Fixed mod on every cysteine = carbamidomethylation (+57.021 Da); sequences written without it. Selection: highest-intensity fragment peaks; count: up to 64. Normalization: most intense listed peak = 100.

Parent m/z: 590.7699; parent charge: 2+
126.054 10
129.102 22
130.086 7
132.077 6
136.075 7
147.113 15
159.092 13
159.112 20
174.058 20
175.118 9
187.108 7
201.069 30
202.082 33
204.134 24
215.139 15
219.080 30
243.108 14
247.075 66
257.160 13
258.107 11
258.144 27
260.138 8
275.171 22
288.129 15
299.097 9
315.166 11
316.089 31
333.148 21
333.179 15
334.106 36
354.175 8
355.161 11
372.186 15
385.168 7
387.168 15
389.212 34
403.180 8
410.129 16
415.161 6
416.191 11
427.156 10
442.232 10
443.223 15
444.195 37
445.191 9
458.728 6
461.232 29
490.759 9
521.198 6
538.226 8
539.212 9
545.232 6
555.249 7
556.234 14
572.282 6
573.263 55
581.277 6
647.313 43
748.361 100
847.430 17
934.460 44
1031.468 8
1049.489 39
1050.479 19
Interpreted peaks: 129.102 (y1-H2O); 130.086 (y1-NH3); 147.113 (y1); 159.092 (imm W); 187.108 (y2-NH3); 204.134 (y2); 219.080 (a2); 247.075 (b2); 258.107 (internal QE); 315.166 (y3-H2O); 333.179 (y3); 334.106 (b3); 403.180 (internal DSVT); 415.161 (b4-H2O); 416.191 (internal TWQ); 443.223 (y4-H2O); 458.728 (y8-H2O++); 461.232 (y4); 545.232 (internal TWQE); 647.313 (y5); 748.361 (y6); 847.430 (y7); 934.460 (y8); 1049.489 (y9)
Possible peptides:
1) MDSVTWQEGK	secure
Mass error: +1.9 ppm | Matched intensity: 48% | Cleavages seen: 9 of 9 | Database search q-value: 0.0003 | From protein: Lymphocyte antigen 6 complex locus protein G6f (LY6G6F, Q5SQ64) | Position in protein: 154-163 | Protein's organism: Homo sapiens | Order not shown by the fragments: none

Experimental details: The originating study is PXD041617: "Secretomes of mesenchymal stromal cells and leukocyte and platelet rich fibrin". The biological source of the sample is Homo sapiens. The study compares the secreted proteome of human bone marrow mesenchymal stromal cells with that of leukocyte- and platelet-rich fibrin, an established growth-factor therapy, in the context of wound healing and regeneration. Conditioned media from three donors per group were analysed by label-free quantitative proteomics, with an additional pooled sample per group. The sample: material: L-PRF conditioned medium; extract: conditioned medium, 3 kDa ultrafiltration. Proteins were cut into peptides with trypsin. Precursors were fragmented using HCD; instrument: LTQ Orbitrap Elite.